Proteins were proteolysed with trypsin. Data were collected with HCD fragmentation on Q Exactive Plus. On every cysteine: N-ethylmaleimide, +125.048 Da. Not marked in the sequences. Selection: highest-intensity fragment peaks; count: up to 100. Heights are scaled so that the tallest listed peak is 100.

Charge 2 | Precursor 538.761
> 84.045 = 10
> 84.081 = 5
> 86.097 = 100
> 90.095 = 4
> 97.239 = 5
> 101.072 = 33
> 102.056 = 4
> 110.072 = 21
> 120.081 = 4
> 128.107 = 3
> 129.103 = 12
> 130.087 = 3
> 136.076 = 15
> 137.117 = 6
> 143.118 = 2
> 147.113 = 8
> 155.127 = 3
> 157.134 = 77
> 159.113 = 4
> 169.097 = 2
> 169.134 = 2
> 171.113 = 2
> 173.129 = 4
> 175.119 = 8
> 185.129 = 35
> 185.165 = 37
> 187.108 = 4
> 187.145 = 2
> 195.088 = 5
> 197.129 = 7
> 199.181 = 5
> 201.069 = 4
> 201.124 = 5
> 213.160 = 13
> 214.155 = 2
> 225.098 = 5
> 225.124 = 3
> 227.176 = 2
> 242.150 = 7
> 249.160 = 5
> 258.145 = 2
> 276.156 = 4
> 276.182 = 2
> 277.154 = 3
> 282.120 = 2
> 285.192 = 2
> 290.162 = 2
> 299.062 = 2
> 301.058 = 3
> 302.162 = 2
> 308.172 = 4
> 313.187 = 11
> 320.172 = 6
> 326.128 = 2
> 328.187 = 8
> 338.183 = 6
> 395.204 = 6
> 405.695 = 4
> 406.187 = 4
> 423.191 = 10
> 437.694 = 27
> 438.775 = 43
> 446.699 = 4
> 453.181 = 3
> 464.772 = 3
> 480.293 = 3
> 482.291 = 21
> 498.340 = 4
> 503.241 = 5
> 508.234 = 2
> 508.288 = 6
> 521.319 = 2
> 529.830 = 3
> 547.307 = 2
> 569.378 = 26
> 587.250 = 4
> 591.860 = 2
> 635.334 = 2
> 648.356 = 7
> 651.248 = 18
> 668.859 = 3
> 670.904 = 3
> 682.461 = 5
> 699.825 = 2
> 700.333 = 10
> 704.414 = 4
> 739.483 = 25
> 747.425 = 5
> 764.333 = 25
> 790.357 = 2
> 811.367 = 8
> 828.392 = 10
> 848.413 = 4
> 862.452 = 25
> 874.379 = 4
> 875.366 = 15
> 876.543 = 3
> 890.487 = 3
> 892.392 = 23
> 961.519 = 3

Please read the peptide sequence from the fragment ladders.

The precursor has m/z 538.761 and charge 2+, which gives a neutral mass of 1075.507 Da.

y ions in order from the C-terminus, measured from water plus a proton (19.018):
y1 147.113: +128.095 = K
y2 276.156: +129.043 = E
y3 423.191: +147.035 = M(+15.99)
y4 651.248: +228.057 = C(+125.05)
y5 764.333: +113.085 = L/I
y6 892.392: +128.059 = Q
The last y ion falls 184.12 short of MH+, which corresponds to a gap that may be A + L/I (this step gives no order)

b series, read from the N-terminus, starting from a proton (1.007):
b2 185.129: +184.122 = a gap that may be A + L/I (this step gives no order)
b3 313.187: +128.058 = Q

So far the sequence reads {184.122}QLCM(+15.99)EK, with masses in place of the unread parts. Mass does not tell L from I, so L stands for either.

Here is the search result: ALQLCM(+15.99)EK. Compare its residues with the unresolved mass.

- AL: calculated 184.121, observed 184.122
The peptide's calculated mass is 1075.504 Da.

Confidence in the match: 0.99
What each peak is:
| m/z | ion |
|---|---|
| 84.045 | immonium E-H2O |
| 84.081 | immonium K-NH3 |
| 86.097 | immonium L/I |
| 101.072 | immonium Q |
| 102.056 | immonium E |
| 129.103 | y1-H2O |
| 130.087 | y1-NH3 |
| 147.113 | y1 |
| 157.134 | a2 |
| 185.129 | b2 |
| 214.155 | int(LQ-CO) |
| 242.150 | int(LQ) |
| 258.145 | y2-H2O |
| 276.156 | y2 |
| 285.192 | a3 |
| 313.187 | b3 |
| 326.128 | y4++ |
| 423.191 | y3 |
| 437.694 | y6-H2O++ |
| 446.699 | y6++ |
| 503.241 | y7++ |
| 587.250 | y4-CH4SO |
| 651.248 | y4 |
| 700.333 | y5-CH4SO |
| 764.333 | y5 |
| 828.392 | y6-CH4SO |
| 874.379 | y6-H2O |
| 875.366 | y6-NH3 |
| 892.392 | y6 |